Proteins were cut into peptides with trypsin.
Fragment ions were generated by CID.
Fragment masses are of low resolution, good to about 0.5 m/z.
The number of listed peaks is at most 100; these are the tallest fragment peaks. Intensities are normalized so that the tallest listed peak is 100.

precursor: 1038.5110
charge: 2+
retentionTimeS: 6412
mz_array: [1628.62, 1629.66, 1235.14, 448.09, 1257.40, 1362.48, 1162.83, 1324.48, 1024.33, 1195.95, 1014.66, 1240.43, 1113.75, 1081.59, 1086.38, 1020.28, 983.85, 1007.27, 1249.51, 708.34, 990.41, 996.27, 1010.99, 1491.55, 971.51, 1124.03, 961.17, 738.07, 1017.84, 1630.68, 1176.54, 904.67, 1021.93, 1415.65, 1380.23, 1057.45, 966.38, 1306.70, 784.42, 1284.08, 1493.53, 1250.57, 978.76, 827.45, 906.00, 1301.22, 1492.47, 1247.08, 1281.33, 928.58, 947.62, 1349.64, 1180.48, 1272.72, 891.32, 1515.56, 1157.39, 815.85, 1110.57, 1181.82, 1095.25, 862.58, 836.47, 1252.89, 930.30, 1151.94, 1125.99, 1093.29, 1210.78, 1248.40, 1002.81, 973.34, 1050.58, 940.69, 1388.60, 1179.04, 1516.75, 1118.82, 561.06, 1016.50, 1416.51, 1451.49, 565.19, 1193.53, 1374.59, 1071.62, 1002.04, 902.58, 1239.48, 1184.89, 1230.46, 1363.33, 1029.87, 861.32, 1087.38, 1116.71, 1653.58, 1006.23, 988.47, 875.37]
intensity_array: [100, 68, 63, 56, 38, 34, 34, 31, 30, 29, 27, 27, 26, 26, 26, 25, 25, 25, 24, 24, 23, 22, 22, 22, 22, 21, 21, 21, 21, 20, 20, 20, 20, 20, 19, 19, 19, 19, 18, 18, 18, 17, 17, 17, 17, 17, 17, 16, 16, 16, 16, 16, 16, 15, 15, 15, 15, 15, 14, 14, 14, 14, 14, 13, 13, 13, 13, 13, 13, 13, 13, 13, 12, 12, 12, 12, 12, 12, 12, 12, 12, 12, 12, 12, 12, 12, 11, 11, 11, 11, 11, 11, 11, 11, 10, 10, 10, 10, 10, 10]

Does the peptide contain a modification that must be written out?
No, there is none to report.

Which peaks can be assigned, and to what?
448.09 [y4] | 561.06 [y5] | 708.34 [y6] | 827.45 [b8] | 836.47 [y7] | 966.38 [y8-NH3] | 990.41 [b9] | 1086.38 [y9] | 1087.38 [y9 M+1] | 1093.29 [b10] | 1240.43 [b11] | 1249.51 [y10] | 1250.57 [y10 M+1] | 1362.48 [y11] | 1363.33 [y11 M+1] | 1491.55 [y12] | 1492.47 [y12 M+1] | 1515.56 [b13] | 1516.75 [b13 M+1] | 1628.62 [b14] | 1629.66 [b14 M+1]

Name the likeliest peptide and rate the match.
- ALADDVELYCFQFLPFGK (confidence 99%)

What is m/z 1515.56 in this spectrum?
The identity of the m/z 1515.56 peak is b13: the first 13 residues (ALADDVELYCFQF), charge 1+.

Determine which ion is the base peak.
m/z 1628.62 = b14; the first 14 residues (ALADDVELYCFQFL), charge 1+.

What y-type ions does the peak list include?
y4, y5, y6, y7, y9, y10, y11 and y12.